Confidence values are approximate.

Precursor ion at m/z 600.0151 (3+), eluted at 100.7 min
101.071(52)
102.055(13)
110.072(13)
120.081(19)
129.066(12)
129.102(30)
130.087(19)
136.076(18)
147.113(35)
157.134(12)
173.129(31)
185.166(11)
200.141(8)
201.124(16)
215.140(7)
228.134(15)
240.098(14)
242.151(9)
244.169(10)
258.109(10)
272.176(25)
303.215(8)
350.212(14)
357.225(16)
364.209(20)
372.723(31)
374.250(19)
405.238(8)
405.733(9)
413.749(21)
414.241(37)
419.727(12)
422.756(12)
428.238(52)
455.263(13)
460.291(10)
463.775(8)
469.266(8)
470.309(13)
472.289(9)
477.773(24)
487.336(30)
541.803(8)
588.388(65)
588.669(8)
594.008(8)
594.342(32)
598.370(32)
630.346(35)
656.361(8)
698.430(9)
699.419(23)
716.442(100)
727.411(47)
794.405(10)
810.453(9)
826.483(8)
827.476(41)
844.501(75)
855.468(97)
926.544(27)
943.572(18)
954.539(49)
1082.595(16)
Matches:
- SLRIQEQVQQTLARK: almost certain, 99%
Mods: none; Chemical formula: C76H136N26O24; Monoisotopic mass: 1797.0221 Da; From protein: Plakophilin-2 (PKP2, Q99959); Residues: 53-67; Organism: Homo sapiens; Precursor neutral mass: 1797.023 Da; Residues whose order the peaks leave open: S1-L2
Peak assignments: immonium Q at 101.071, immonium E at 102.055, y1-H2O at 129.102, y1-NH3 at 130.087, y1 at 147.113, a2 at 173.129, int. QV-CO at 200.141, b2 at 201.124, int. TL at 215.140, int. QV at 228.134, int. QE-H2O at 240.098, int. IQ at 242.151, y4^2 at 244.169, int. QE at 258.109, y2 at 303.215, y6-NH3^2 at 350.212, b3 at 357.225, b6^2 at 364.209, y3 at 374.250, y7-H2O^2 at 413.749, y7-NH3^2 at 414.241, b7-NH3^2 at 419.727, y7^2 at 422.756, b7^2 at 428.238, y8-NH3^2 at 463.775, b4 at 470.309, y8^2 at 472.289, b8^2 at 477.773, y4 at 487.336, b9^2 at 541.803, y5 at 588.388, precursor-H2O^3 at 594.008, precursor-NH3^3 at 594.342, b5 at 598.370, b11^2 at 656.361, y6-H2O at 698.430, y6-NH3 at 699.419, y6 at 716.442, b6 at 727.411, y7-H2O at 826.483, y7-NH3 at 827.476, y7 at 844.501, b7 at 855.468, y8-NH3 at 926.544, y8 at 943.572, b8 at 954.539, b9 at 1082.595

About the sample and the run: Species of origin: Homo sapiens. Recorded for this sample: method: Q Exactive, LC-MS/MS. Protein cleavage by trypsin. Precursors were fragmented using HCD.